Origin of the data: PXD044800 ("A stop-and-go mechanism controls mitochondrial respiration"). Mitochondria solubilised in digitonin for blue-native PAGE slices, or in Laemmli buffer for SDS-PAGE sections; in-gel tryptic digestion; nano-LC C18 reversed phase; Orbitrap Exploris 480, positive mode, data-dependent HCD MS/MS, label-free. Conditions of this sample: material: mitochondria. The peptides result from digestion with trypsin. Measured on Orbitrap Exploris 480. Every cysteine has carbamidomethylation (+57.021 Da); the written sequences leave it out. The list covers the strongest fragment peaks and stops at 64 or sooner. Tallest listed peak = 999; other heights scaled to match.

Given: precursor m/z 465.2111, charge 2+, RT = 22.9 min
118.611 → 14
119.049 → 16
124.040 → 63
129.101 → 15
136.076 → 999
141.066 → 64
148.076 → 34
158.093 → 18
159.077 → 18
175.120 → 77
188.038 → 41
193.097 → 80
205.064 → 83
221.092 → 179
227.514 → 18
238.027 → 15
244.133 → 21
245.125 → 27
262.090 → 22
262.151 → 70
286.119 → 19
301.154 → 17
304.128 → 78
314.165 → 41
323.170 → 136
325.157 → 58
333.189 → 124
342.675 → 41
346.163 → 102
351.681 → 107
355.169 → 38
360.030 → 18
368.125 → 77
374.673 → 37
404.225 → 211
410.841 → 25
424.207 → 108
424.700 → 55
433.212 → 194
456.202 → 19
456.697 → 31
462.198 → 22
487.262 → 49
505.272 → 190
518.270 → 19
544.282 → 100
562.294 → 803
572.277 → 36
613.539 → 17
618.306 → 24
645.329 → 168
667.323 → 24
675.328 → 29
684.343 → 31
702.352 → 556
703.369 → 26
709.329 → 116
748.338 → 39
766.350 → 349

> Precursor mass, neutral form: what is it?
928.408 Da [(m/z − 1.00728) × 2].

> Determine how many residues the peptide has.
9 residues.

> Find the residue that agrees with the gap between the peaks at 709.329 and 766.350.
With a residue mass of 57.021, glycine (G) matches the gap of 57.021.

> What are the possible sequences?
1. YGM[+15.9949]GTAASR, secure, 99%

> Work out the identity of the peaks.
- imm(Y), 136.076
- y6, 562.294
- y8-CH4SO, 702.352
- y8, 766.350
- y4, 404.225
- prec-CH4SO++, 433.212
- y5, 505.272
- b2, 221.092
- y7-CH4SO, 645.329
- y7-CH4SO++, 323.170
- y3, 333.189
- y7, 709.329
- y7-H2O++, 346.163
- y6-H2O, 544.282
- internal GM[+15.9949], 205.064
- a2, 193.097
- b3-CH4SO, 304.128
- y1, 175.120
- b3, 368.125
- y2, 262.151
- internal GT-H2O, 141.066
- y5-H2O, 487.262
- y8-H2O, 748.338
- y7++, 355.169
- y8-H2O++, 374.673
- prec-NH3++, 456.697
- y2-NH3, 245.125
- b5-CH4SO, 462.198
- y5-H2O++, 244.133
- prec-H2O++, 456.202
- y1-NH3, 158.093
- internal GT, 159.077

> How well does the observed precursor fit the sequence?
The computed m/z is 465.2109; the error is therefore +0.4 ppm.

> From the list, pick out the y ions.
y1, y2, y3, y4, y5, y6, y7 and y8.

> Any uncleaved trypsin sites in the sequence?
None present.

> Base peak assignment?
Ion: imm(Y). m/z: 136.076. Corresponds to the immonium ion of tyrosine.